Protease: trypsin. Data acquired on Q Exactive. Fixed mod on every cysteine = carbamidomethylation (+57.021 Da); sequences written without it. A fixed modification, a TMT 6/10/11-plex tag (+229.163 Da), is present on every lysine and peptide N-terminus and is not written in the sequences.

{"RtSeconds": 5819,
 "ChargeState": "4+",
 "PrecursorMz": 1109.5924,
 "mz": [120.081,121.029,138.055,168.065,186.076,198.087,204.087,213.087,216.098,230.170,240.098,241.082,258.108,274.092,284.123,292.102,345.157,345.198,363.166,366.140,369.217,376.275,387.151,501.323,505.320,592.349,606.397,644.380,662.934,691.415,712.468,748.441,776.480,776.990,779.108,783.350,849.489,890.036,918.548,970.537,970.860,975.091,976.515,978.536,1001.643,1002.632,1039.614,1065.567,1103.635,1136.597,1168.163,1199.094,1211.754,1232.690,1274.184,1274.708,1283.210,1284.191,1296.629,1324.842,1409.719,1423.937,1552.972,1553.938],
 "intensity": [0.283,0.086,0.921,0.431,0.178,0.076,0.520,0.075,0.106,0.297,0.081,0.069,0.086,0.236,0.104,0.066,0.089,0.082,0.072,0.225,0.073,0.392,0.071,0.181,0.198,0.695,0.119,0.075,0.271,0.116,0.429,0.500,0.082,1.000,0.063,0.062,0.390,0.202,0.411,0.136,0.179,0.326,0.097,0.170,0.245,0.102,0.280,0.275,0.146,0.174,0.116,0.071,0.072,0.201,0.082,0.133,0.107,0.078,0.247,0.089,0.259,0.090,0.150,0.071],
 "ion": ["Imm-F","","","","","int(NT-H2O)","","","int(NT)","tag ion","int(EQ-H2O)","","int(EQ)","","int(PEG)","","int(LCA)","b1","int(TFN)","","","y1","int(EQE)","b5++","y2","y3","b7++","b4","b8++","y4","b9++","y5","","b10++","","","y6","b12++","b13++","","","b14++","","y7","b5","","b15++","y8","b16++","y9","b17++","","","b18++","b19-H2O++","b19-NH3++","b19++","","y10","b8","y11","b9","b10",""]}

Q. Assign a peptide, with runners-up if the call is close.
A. {"DTVVKPLLVEPEGIEQEETFNTVLCASETGVSEK": 0.99}

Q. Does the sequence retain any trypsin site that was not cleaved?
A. No.